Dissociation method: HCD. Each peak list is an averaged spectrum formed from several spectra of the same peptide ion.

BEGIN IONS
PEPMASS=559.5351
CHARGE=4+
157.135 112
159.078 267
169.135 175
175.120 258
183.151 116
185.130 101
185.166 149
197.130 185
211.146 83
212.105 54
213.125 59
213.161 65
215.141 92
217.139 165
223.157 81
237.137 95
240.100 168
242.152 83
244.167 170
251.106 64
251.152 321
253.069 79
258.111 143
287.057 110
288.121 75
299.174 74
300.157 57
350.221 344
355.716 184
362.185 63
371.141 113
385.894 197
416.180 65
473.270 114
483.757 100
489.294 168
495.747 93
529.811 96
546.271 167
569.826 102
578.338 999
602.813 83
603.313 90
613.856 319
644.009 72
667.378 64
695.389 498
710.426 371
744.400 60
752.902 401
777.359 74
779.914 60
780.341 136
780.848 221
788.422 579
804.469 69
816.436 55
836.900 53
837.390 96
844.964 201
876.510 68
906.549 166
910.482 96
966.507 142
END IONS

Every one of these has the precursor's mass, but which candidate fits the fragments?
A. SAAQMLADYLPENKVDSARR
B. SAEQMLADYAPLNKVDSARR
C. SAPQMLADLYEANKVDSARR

Answer: B

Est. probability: 0.99
What each peak is:
175.120	y1+
489.294	y4+
473.270	y8++
529.811	y9++
578.338	y10++
385.894	y10+++
613.856	y11++
695.389	y12++
752.902	y13++
788.422	y14++
844.964	y15++
910.482	y16++
159.078	b2+
288.121	b3+
416.180	b4+
569.826	y10-NH3++
779.914	y14-NH3++
157.135	int LA-CO
183.151	int PL-CO
185.130	int LA
211.146	int PL
240.100	int EQ-H2O
258.111	int EQ
300.157	int LAD
667.378	int PLNKVD